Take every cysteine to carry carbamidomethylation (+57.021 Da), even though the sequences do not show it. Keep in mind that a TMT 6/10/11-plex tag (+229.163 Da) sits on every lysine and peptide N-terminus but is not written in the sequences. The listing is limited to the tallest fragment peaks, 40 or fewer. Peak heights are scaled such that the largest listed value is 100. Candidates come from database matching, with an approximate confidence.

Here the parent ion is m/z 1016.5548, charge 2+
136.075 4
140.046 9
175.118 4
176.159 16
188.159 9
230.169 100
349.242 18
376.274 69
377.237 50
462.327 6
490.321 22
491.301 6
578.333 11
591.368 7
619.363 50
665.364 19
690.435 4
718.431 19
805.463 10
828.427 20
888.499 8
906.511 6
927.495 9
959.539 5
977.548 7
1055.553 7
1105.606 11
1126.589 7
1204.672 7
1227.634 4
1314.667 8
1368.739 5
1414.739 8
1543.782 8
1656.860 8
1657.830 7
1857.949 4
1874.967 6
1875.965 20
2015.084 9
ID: FIEVSTAQVYSSDK, probability 0.99
Mods: only the fixed ones | Molecular formula: C86[13C]8H148N18[15N]2O29 | Theoretical neutral mass: 2031.0930 Da | Error: +1.0 ppm | Cleavages seen: 13 of 13 | Order not fixed by the main ion series: none
Assigned peaks:
136.075 4 imm. Y
140.046 9 ?
175.118 4 ?
176.159 16 ?
188.159 9 ?
230.169 100 cleaved tag
349.242 18 a1
376.274 69 y1
377.237 50 b1
462.327 6 a2
490.321 22 b2
491.301 6 y2
578.333 11 y3
591.368 7 a3
619.363 50 b3
665.364 19 y4
690.435 4 a4
718.431 19 b4
805.463 10 b5
828.427 20 y5
888.499 8 b6-H2O
906.511 6 b6
927.495 9 y6
959.539 5 b7-H2O
977.548 7 b7
1055.553 7 y7
1105.606 11 b8
1126.589 7 y8
1204.672 7 b9
1227.634 4 y9
1314.667 8 y10
1368.739 5 ?
1414.739 8 ?
1543.782 8 ?
1656.860 8 ?
1657.830 7 ?
1857.949 4 ?
1874.967 6 ?
1875.965 20 ?
2015.084 9 ?

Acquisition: Sampled organism(s): Nematostella vectensis. Sample conditions: material: decellularized mesoglea (extracellular matrix). Digest: trypsin. The spectra were recorded on Q Exactive.